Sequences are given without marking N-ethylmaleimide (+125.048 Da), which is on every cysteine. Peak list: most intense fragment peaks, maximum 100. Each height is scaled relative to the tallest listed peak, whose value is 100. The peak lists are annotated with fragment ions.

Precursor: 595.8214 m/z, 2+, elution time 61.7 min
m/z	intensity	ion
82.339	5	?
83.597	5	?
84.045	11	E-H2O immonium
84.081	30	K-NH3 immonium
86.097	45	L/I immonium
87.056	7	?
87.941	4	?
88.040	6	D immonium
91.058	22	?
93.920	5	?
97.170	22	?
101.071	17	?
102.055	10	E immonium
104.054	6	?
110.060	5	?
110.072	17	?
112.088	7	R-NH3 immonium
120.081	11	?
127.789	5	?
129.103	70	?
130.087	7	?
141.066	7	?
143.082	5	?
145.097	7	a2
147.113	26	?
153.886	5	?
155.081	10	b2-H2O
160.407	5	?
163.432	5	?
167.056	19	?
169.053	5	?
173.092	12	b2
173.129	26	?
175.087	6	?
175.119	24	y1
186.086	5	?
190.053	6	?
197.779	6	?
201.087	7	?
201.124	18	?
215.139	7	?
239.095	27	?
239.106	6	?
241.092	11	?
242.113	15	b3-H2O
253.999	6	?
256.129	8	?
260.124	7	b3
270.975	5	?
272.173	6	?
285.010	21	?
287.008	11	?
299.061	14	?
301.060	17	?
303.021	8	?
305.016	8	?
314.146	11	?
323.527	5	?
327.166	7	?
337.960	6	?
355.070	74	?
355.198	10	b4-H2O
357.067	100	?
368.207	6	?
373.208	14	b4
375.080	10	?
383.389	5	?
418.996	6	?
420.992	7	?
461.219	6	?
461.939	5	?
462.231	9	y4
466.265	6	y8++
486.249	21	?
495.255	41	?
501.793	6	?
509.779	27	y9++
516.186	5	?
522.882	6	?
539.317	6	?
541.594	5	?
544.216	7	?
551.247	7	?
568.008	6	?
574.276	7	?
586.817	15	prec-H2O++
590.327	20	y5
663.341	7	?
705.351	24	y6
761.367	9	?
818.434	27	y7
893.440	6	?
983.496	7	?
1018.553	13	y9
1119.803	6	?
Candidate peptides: {"ATSLLDKASER": "99%"}
Calculated mass: 1189.6303 Da; Explained intensity: 28%; Cleavages seen: 7 of 10; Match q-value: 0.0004; Protein match: Muscle-specific protein 300 kDa (Msp300, M9MRD1); Residues: 10324-10334; Precursor neutral mass: 1189.628 Da

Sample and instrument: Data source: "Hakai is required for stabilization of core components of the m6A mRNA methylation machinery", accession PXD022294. Sample from Drosophila melanogaster. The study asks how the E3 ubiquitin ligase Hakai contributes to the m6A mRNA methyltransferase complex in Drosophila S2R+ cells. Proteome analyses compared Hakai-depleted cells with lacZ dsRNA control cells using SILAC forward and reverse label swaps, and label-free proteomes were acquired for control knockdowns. Conditions of this sample: strain: S2R+; material: cells; genotype: control knockdown (lacZ dsRNA). Digestion was done with trypsin. For these measurements the instrument was Q Exactive Plus and fragmentation was done by HCD.